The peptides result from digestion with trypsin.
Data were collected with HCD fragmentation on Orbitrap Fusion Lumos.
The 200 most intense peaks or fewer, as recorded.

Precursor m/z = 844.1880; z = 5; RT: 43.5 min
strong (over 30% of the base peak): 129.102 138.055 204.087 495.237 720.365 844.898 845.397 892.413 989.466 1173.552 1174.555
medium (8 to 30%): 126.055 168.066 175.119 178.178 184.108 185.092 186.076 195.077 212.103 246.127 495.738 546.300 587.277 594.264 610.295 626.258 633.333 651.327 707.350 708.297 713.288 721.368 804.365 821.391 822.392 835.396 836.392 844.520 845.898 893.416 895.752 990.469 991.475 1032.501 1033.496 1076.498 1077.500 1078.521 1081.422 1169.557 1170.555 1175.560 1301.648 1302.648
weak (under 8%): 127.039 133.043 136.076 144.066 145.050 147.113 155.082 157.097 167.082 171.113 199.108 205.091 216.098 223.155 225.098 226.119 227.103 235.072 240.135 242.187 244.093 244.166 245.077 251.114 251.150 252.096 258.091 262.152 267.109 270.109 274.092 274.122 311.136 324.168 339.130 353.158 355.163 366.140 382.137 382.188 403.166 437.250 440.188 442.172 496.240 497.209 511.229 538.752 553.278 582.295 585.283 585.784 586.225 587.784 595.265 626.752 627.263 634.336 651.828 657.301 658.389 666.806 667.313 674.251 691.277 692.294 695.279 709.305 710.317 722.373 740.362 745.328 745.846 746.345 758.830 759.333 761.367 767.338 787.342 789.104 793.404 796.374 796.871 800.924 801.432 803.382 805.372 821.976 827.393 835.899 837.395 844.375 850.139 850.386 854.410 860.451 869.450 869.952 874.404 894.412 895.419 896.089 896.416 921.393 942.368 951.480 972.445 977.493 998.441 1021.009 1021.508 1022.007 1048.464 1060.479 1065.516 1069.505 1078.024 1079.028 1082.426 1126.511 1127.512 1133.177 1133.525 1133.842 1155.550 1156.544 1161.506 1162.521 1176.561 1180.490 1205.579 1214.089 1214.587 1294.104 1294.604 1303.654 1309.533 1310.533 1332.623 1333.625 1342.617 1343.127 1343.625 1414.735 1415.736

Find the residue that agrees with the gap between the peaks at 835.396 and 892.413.
The observed gap, 57.017, agrees with the residue mass of glycine (G), 57.021.

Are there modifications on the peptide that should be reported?
Yes, the peptide has carbamidomethylation on C16.

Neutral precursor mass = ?
From (m/z − 1.00728) × 5 we get 4215.904 Da.

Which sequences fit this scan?
NPGSTNHIPFHEDSPC[Carbamidomethyl]GSQNSSEHSVIKPSPGDSSGNLSR (firm)

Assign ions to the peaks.
133.043 immonium C(cam), 155.082 internal PG, 157.097 internal SP-CO, 167.082 internal SP-H2O, 175.119 y1, 184.108 a2, 185.092 internal SP, 195.077 b2-NH3, 212.103 b2, 216.098 internal TN, 223.155 internal HI-CO, 225.098 internal HS, 242.187 internal IK, 245.077 internal ED, 251.114 b3-H2O, 251.150 internal HI, 252.096 b3-NH3, 258.091 internal PC[Carbamidomethyl], 262.152 y2, 267.109 internal HE, 270.109 internal PGD, 324.168 internal HSV, 339.130 b4-NH3, 353.158 internal TNH, 382.137 internal HED, 382.188 internal PFH, 437.250 internal HSVI, 440.188 internal STNH, 495.237 y10(2+), 495.738 y10(2+) M+1, 496.240 y10(2+) M+2, 511.229 internal PFHE, 538.752 y11(2+), 546.300 y5, 587.277 y12(2+), 587.784 y12(2+) M+1, 594.264 internal PGSTNH, 595.265 internal PGSTNH M+1, 626.258 internal PFHED, 627.263 internal PFHED M+1, 633.333 y6, 634.336 y6 M+1, 651.327 y13(2+), 651.828 y13(2+) M+1, 657.301 b12-H2O(2+), 691.277 b7-NH3, 713.288 internal PFHEDS, 720.365 y7, 721.368 y7 M+1, 722.373 y7 M+2, 758.830 b14-NH3(2+), 759.333 b14-NH3(2+) M+1, 767.338 b14(2+), 800.924 y16(2+), 801.432 y16(2+) M+1, 803.382 b8-H2O, 804.365 b8-NH3, 805.372 b8-NH3 M+1, 821.391 b8, 822.392 b8 M+1, 835.396 y8, 836.392 y8 M+1, 837.395 y8 M+2, 860.451 y17-H2O(2+), 869.450 y17(2+), 869.952 y17(2+) M+1, 874.404 y9-H2O, 892.413 y9, 893.416 y9 M+1, 894.412 y9 M+2, 895.419 y26(3+), 895.752 y26(3+) M+1, 896.089 y26(3+) M+2, 896.416 y26(3+) M+3, 972.445 y10-NH3, 977.493 y19(2+), 989.466 y10, 990.469 y10 M+1, 991.475 y10 M+2, 1021.009 y20(2+), 1021.508 y20(2+) M+1, 1022.007 y20(2+) M+2, 1065.516 b10, 1069.505 y21-NH3(2+), 1076.498 y11, 1077.500 y11 M+1, 1078.024 y21(2+), 1078.521 y21(2+) M+1, 1079.028 y21(2+) M+2, 1155.550 y12-H2O, 1156.544 y12-H2O M+1, 1173.552 y12, 1174.555 y12 M+1, 1175.560 y12 M+2, 1176.561 y12 M+3, 1214.089 y24(2+), 1214.587 y24(2+) M+1, 1294.104 y25(2+), 1294.604 y25(2+) M+1, 1301.648 y13, 1302.648 y13 M+1, 1303.654 y13 M+2, 1342.617 y26(2+), 1343.127 y26(2+) M+1, 1343.625 y26(2+) M+2, 1414.735 y14, 1415.736 y14 M+1

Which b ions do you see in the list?
b2, b8, b10 and b14.

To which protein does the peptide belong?
WD repeat-containing protein 47 (Wdr47, Q8CGF6, Mus musculus), residues 546 to 585.

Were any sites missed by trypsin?
No missed sites.